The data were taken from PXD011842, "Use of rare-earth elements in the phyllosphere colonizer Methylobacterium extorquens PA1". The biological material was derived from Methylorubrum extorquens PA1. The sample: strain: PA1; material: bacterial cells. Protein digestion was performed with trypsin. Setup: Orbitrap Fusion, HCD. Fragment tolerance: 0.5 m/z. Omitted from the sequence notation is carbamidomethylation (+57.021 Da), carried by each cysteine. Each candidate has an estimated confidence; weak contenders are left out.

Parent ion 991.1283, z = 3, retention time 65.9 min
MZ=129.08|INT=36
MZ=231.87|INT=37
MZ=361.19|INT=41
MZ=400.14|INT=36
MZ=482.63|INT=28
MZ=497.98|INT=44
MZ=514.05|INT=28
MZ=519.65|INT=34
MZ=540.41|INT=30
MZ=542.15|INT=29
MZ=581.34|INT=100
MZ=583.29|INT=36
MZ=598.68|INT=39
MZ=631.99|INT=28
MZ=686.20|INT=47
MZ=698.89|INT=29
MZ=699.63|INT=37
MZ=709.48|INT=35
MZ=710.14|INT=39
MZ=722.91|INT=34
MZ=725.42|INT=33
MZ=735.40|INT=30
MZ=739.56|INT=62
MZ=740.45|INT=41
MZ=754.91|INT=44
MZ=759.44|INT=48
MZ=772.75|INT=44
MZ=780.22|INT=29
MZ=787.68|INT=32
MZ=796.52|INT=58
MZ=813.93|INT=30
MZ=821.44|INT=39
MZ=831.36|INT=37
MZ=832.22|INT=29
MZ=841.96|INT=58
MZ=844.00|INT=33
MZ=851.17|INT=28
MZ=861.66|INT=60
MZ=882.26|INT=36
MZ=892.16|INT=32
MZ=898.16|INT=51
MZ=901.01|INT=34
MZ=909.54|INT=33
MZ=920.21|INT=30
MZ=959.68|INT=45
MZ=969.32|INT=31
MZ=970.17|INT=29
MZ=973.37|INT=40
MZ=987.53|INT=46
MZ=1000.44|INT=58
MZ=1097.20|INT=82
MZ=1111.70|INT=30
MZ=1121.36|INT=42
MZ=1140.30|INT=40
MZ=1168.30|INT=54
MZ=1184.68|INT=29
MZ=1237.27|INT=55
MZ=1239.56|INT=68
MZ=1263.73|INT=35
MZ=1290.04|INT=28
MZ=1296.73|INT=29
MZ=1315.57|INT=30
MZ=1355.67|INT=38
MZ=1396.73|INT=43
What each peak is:
y3 +EGR 361.19
y5 +GY 581.34
y6 +Q 709.48
y7 +S 796.52
y9 +GF 1000.44
y19(2+) 973.37
b9(2+) 514.05
b11 +SA 1184.68
b13 +LV 1396.73
b13(2+) 698.89
Matches:
#1 DREPQITADSALVNDASSTGFSQGYEGR	0.90
PTMs: none
Molecular formula: C123H191N37O49
Theoretical neutral mass: 2970.3591 Da
Matched intensity: 18%
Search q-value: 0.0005